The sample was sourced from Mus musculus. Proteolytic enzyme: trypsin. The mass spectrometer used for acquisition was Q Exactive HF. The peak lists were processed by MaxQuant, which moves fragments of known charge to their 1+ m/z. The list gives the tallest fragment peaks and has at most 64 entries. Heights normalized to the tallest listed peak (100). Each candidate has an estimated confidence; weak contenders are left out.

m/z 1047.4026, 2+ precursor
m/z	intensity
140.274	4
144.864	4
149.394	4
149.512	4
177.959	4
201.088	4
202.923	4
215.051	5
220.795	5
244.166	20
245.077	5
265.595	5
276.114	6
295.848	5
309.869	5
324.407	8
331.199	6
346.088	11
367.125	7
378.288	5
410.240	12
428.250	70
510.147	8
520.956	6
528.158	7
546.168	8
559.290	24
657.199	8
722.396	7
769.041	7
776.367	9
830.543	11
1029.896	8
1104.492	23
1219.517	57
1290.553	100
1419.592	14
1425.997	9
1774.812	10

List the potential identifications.
EADDDEEADDDVSEMPSPK, 0.99

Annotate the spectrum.
mz,ion
201.088,b2
244.166,y2
245.077,int. DE
331.199,y3
346.088,int. DDD
410.240,y4-H2O
428.250,y4
528.158,b5-H2O
546.168,b5
559.290,y5
657.199,b6-H2O
1104.492,y10
1219.517,y11
1290.553,y12
1419.592,y13

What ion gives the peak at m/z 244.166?
What appears at m/z 244.166 is y2, namely the last 2 residues (PK), charge 1+.